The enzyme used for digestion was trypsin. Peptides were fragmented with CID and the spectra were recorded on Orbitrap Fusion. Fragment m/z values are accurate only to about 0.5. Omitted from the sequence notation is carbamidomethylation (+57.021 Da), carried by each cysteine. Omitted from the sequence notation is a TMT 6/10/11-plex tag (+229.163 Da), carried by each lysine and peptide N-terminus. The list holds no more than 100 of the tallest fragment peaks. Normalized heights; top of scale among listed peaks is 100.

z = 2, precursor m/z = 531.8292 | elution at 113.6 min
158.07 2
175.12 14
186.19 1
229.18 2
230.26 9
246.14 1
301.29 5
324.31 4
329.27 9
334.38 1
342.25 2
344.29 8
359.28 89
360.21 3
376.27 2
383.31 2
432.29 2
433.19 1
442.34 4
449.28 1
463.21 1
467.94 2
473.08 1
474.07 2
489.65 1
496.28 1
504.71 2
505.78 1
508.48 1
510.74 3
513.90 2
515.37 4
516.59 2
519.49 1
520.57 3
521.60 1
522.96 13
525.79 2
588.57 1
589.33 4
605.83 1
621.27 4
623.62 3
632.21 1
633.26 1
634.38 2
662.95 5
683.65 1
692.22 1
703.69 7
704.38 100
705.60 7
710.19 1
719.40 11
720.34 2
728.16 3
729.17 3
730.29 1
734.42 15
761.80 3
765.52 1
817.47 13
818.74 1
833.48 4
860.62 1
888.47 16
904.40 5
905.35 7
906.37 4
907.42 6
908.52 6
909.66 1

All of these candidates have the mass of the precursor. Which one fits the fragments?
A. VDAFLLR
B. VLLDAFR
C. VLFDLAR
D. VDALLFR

The answer is C. A count of matched b and y ions gives 5 for A, 7 for B, 12 for C and 5 for D.

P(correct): 0.99
Peak annotations: 175.12 [y1], 301.29 [a1], 329.27 [b1], 342.25 [y3-NH3], 359.28 [y3], 360.21 [y3 isotope], 442.34 [b2], 522.96 [precursor-H2O^2], 589.33 [b3], 621.27 [y5], 704.38 [b4], 734.42 [y6], 817.47 [b5], 888.47 [b6]